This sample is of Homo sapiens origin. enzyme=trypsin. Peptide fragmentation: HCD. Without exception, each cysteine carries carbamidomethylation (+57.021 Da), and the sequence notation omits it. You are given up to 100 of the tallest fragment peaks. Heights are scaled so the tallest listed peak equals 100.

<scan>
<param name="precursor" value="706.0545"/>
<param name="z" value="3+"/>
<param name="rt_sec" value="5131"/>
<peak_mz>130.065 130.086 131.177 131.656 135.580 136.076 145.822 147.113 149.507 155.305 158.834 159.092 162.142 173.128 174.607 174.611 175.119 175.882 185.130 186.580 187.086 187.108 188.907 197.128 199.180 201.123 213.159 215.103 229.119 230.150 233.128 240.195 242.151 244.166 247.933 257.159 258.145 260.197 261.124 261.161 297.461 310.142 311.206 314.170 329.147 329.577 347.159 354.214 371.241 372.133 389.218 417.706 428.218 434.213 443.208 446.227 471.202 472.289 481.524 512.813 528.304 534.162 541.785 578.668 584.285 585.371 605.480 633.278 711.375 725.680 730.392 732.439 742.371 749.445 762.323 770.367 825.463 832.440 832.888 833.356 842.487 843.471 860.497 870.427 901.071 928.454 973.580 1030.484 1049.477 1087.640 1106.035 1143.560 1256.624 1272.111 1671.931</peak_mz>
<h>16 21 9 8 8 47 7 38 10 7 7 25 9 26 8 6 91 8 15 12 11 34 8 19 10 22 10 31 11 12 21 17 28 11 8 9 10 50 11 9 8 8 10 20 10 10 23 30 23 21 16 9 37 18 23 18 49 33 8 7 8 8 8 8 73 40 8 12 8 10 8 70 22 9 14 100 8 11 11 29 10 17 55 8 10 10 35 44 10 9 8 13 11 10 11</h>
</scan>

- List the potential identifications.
  M[Oxidation]SHVLWPYLLQFLTPVR
ID confidence: confident

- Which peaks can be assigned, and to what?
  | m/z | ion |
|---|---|
| 770.367 | b6 |
| 175.119 | y1 |
| 584.285 | b5 |
| 732.439 | y6 |
| 860.497 | y7 |
| 471.202 | b4 |
| 136.076 | imm. Y |
| 1030.484 | b8 |
| 585.371 | y5 |
| 973.580 | y8 |
| 472.289 | y4 |
| 354.214 | y3-NH3 |
| 242.151 | internal LQ |
| 159.092 | imm. W |
| 443.208 | a4 |
| 371.241 | y3 |
| 742.371 | a6 |
| 233.128 | internal PY-CO |
| 372.133 | b3 |
| 197.128 | internal PV |
| 434.213 | b7 2+ |
| 843.471 | y7-NH3 |
| 389.218 | internal LQF |
| 1143.560 | b9 |
| 261.124 | internal PY |
| 213.159 | internal VL |
| 842.487 | y7-H2O |
| 261.161 | internal FL |
| 257.159 | y2-NH3 |